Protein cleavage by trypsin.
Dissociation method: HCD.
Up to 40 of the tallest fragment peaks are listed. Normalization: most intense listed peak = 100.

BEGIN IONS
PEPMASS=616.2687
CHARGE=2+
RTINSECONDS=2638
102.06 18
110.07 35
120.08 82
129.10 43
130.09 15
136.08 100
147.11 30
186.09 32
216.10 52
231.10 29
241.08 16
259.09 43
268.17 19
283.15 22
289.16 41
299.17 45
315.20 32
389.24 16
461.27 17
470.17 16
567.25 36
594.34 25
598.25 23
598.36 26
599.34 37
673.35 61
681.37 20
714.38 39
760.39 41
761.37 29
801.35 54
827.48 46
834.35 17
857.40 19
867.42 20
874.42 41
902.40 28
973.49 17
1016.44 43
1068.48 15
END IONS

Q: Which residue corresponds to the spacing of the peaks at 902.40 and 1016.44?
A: The step is 114.04; asparagine (N) has residue mass 114.04 and matches it.

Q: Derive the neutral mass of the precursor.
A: 1230.523 Da, found by subtracting 1.00728 from the m/z and multiplying the difference by 2.

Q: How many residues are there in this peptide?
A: Number of residues: 10.

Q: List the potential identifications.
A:
1. TNNTSFYDNR	high

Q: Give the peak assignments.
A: y2 (289.16), y4 (567.25), y6 (801.35), y7 (902.40), y8 (1016.44), b2 (216.10), immonium F (120.08), immonium Y (136.08)
Further peaks fit a co-eluting peptide: EEVNSPDLNSK, 2+, precursor 616.30. Ions: y1 (147.11), b2 (259.09), y4 (461.27), y6 (673.35), y7 (760.39), y8 (874.42), y9 (973.49)